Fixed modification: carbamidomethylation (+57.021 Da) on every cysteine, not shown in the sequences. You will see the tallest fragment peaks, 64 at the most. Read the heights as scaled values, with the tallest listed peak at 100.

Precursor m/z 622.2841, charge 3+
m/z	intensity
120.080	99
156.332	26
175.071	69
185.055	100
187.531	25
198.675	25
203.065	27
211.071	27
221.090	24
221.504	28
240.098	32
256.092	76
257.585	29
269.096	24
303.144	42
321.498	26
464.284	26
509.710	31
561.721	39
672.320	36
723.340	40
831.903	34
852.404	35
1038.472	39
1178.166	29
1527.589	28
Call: DSAFTPAHWWLYSHF
Posterior probability: 0.90
PTMs: none | Elemental formula: C92H113N21O22 | Calculated mass: 1863.8369 Da | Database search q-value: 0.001 | Measured neutral mass: 1863.830 Da
Annotation:
mz,ion
185.055,b2-H2O
120.080,imm(F)
256.092,b3-H2O
175.071,a2
303.144,y2
1038.472,y7
672.320,y10 2+
852.404,y6
831.903,y13 2+
203.065,b2

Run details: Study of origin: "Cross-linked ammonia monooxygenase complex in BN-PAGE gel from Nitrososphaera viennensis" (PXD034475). Sampled organism(s): Nitrososphaera viennensis EN76. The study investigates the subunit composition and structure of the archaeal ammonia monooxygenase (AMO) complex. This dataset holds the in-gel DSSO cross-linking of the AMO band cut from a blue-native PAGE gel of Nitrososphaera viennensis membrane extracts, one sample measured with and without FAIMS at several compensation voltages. The proteins were cleaved with trypsin. Fragmentation was carried out by HCD, with Q Exactive HF as the instrument.